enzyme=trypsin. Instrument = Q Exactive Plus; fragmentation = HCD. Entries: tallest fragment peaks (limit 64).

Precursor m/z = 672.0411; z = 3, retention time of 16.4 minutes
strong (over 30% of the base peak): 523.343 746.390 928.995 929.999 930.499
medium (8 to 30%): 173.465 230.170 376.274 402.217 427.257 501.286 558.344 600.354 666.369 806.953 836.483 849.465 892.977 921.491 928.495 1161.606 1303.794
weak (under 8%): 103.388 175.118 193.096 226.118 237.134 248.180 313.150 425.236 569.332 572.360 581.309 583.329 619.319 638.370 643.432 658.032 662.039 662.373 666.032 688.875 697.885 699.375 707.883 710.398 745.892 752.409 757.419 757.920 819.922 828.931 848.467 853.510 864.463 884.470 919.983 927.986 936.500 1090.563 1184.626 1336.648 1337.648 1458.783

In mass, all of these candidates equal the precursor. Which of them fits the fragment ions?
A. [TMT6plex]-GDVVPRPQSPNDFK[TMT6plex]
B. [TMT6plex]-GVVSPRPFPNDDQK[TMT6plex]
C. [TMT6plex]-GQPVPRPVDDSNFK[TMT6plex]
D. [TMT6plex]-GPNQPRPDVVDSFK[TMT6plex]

(A)

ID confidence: near certain
Fragment assignments: int(PQ) = 226.118 | intact tag = 230.170 | int(PQS) = 313.150 | y1 = 376.274 | b2 = 402.217 | y5^2+ = 425.236 | b6^2+ = 427.257 | b3 = 501.286 | y2 = 523.343 | a4 = 572.360 | y8^2+ = 581.309 | b9^2+ = 583.329 | b4 = 600.354 | y3 = 638.370 | prec-H2O^3+ = 666.032 | prec-NH3^3+ = 666.369 | b11^2+ = 688.875 | y10-NH3^2+ = 699.375 | y10^2+ = 707.883 | b12^2+ = 746.390 | y4 = 752.409 | y11^2+ = 757.419 | y11^2+ iso1 = 757.920 | y12^2+ = 806.953 | b13^2+ = 819.922 | b6-NH3 = 836.483 | y5 = 849.465 | b6 = 853.510 | y13^2+ = 864.463 | y6 = 936.500 | y8 = 1161.606